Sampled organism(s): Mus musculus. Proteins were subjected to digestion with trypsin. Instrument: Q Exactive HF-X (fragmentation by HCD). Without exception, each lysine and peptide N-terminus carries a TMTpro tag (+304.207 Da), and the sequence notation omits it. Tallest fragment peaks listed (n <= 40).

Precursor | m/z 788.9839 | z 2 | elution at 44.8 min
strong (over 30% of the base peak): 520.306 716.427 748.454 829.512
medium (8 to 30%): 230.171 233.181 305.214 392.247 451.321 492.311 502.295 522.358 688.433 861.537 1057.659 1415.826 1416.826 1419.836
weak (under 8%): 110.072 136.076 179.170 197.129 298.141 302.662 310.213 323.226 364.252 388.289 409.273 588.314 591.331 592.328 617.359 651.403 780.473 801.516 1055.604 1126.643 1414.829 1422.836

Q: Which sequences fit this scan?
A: SQPVLPEAK
P(correct): 99%

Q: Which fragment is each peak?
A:
int. PV 197.129
int. PEA 298.141
intact tag 305.214
int. PVL 310.213
a1 364.252
b1 392.247
y1 451.321
a2 492.311
b2-H2O 502.295
b2 520.306
y2 522.358
b3 617.359
y3 651.403
a4 688.433
b4 716.427
y4 748.454
prec-NH3²⁺ 780.473
a5 801.516
b5 829.512
y5 861.537
b7 1055.604
y7 1057.659
b8 1126.643

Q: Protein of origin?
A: Chromodomain-helicase-DNA-binding protein 2 (Chd2, E9PZM4), residues 75 to 83.

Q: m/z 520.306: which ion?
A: Assignment for m/z 520.306: b2, i.e. the first 2 residues (SQ), charge 1+.